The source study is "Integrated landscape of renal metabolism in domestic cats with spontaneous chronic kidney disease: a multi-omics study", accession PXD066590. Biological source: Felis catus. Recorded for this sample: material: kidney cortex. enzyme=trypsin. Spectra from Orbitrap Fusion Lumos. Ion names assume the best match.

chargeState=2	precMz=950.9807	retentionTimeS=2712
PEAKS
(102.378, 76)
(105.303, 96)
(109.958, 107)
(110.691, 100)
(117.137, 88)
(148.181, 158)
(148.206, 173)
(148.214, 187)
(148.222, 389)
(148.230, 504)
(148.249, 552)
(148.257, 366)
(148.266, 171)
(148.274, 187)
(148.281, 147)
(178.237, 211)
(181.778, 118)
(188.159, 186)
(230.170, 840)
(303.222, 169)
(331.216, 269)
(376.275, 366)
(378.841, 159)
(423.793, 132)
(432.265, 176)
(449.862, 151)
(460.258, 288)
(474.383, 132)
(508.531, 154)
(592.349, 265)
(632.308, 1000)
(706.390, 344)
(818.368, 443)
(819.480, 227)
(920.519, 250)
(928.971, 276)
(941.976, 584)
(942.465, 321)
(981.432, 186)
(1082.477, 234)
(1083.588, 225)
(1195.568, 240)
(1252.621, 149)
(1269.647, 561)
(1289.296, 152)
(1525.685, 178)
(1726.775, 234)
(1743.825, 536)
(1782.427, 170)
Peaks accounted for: 376.275 is y1; 592.349 is y3; 706.390 is y4; 819.480 is y5; 920.519 is y6; 1083.588 is y7; 1269.647 is y9; 331.216 is b1; 460.258 is b2; 632.308 is b4; 818.368 is b6; 981.432 is b7; 1082.477 is b8; 1195.568 is b9; 1525.685 is b12; 1252.621 is y9-NH3; 303.222 is a1; 432.265 is a2; 941.976 is prec-H2O++; 942.465 is prec-NH3++; 230.170 is whole tag
Best hit: [+229.1629]-TEGDGEYTLNSEK[+229.1629] [almost certain]
Modifications: a TMT 6/10/11-plex tag on the N-terminus and a TMT 6/10/11-plex tag on K13
Calculated mass: 1899.9467 Da
Mass error: +0.1 ppm
Explained intensity: 55%
Bonds covered: 9 of 12
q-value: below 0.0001
Precursor neutral mass: 1899.947 Da